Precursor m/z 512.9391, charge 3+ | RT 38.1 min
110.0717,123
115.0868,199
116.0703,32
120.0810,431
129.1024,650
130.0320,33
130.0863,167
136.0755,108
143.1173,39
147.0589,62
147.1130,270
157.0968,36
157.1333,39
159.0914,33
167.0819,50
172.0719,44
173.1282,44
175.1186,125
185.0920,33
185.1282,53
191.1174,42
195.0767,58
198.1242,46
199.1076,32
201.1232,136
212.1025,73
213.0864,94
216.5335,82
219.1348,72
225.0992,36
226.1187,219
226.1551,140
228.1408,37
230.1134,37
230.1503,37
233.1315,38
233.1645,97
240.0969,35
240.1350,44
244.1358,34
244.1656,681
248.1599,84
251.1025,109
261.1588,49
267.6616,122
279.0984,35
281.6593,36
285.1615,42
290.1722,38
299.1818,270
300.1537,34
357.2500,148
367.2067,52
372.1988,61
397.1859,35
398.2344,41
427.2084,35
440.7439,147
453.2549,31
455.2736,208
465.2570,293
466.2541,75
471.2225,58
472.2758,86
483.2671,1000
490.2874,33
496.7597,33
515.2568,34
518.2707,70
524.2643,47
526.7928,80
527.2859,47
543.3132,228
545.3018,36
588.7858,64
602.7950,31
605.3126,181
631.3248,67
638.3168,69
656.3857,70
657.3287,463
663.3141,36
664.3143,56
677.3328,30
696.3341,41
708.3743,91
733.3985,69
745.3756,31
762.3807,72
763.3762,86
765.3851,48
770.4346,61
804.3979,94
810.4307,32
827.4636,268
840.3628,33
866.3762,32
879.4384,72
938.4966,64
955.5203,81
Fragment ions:
- y2-17^2+, 116.0703
- imm(F), 120.0810
- y1-18, 129.1024
- y1-17, 130.0863
- y1, 147.1130
- y2-18, 230.1503
- y2, 248.1599
- y6^2+, 367.2067
- b3, 372.1988
- y7^2+, 440.7439
- y4-18, 472.2758
- y4, 490.2874
- b9-18^2+, 515.2568
- b9^2+, 524.2643
- b10^2+, 588.7858
- y5, 605.3126
- b6, 657.3287
- y6, 733.3985
- b7, 804.3979
Best candidate: RQSLGDFKDEITK (very strong)
Formula: C66H109N19O23 | Calculated monoisotopic mass: 1535.7944 Da | Error: +0.7 ppm | Intensity explained: 28% | Backbone bonds with an ion: 8 of 12 | Protein's organism: Ectocarpus siliculosus | Order not fixed by the main ion series: R1-S3, L4-D6

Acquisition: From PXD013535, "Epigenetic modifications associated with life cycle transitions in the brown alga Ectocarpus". Sample source (organism): Ectocarpus siliculosus. The sample: strain: Ec32; material: histones from isolated nuclei; extract: acid-extracted histones, SDS-PAGE gel band, protease digest. The proteins were cleaved with trypsin. Acquired on Q Exactive HF-X with HCD.